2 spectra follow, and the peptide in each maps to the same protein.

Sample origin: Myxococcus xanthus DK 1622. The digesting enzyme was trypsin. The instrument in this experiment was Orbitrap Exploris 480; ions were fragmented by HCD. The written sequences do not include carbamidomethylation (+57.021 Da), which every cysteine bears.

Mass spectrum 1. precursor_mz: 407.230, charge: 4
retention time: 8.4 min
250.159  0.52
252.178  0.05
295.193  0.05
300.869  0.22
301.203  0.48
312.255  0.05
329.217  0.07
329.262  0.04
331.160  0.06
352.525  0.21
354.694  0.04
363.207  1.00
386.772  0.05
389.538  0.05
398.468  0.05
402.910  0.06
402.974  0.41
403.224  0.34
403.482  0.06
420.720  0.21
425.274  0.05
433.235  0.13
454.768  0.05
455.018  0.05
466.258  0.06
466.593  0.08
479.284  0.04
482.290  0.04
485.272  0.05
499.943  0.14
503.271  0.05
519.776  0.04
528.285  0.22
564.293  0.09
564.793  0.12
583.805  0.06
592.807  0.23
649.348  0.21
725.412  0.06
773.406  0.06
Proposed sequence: KTVIESKDPEARPR (99%)
Labelled peaks:
250.159  0.52 y4++
252.178  0.05 unassigned
295.193  0.05 unassigned
300.869  0.22 unassigned
301.203  0.48 unassigned
312.255  0.05 unassigned
329.217  0.07 b3
329.262  0.04 unassigned
331.160  0.06 int(SKD)
352.525  0.21 y9+++
354.694  0.04 y6-NH3++
363.207  1.00 y6++
386.772  0.05 unassigned
389.538  0.05 unassigned
398.468  0.05 unassigned
402.910  0.06 unassigned
402.974  0.41 prec-NH3++++
403.224  0.34 prec-NH3++++ M+1
403.482  0.06 unassigned
420.720  0.21 y7++
425.274  0.05 b4-NH3
433.235  0.13 y11+++
454.768  0.05 unassigned
455.018  0.05 unassigned
466.258  0.06 y12+++
466.593  0.08 y12+++ M+1
479.284  0.04 unassigned
482.290  0.04 y4-NH3
485.272  0.05 unassigned
499.943  0.14 y13+++
503.271  0.05 unassigned
519.776  0.04 y9-NH3++
528.285  0.22 y9++
564.293  0.09 unassigned
564.793  0.12 unassigned
583.805  0.06 y10-H2O++
592.807  0.23 y10++
649.348  0.21 y11++
725.412  0.06 y6
773.406  0.06 unassigned

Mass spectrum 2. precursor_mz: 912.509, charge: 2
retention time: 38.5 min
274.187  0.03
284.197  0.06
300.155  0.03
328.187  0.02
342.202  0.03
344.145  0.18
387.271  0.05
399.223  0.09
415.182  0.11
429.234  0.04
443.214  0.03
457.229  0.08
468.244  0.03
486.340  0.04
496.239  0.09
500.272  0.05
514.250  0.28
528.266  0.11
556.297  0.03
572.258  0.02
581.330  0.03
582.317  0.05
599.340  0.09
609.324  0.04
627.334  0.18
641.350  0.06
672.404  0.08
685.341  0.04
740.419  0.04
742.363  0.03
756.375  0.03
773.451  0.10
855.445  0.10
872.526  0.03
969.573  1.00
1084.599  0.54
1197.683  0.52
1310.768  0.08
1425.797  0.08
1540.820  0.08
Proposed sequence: VALDDILDPVTGEVLVR (99%)
Labelled peaks:
274.187  0.03 y2
284.197  0.06 b3
300.155  0.03 int(ALD)
328.187  0.02 unassigned
342.202  0.03 int(DIL)
344.145  0.18 int(LDD)
387.271  0.05 y3
399.223  0.09 b4
415.182  0.11 int(ALDD)
429.234  0.04 unassigned
443.214  0.03 unassigned
457.229  0.08 int(LDDI)
468.244  0.03 unassigned
486.340  0.04 y4
496.239  0.09 b5-H2O
500.272  0.05 unassigned
514.250  0.28 b5
528.266  0.11 unassigned
556.297  0.03 unassigned
572.258  0.02 unassigned
581.330  0.03 unassigned
582.317  0.05 unassigned
599.340  0.09 y11++
609.324  0.04 b6-H2O
627.334  0.18 b6
641.350  0.06 unassigned
672.404  0.08 y6
685.341  0.04 unassigned
740.419  0.04 b7
742.363  0.03 unassigned
756.375  0.03 unassigned
773.451  0.10 y7
855.445  0.10 b8
872.526  0.03 y8
969.573  1.00 y9
1084.599  0.54 y10
1197.683  0.52 y11
1310.768  0.08 y12
1425.797  0.08 y13
1540.820  0.08 y14

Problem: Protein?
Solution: DNA-directed RNA polymerase subunit beta' (rpoC, Q1D7U2).

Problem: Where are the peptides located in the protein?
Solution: VALDDILDPVTGEVLVR (834-850), KTVIESKDPEARPR (1050-1063).

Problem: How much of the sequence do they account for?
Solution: 31 of 1403 amino acid residues (2%).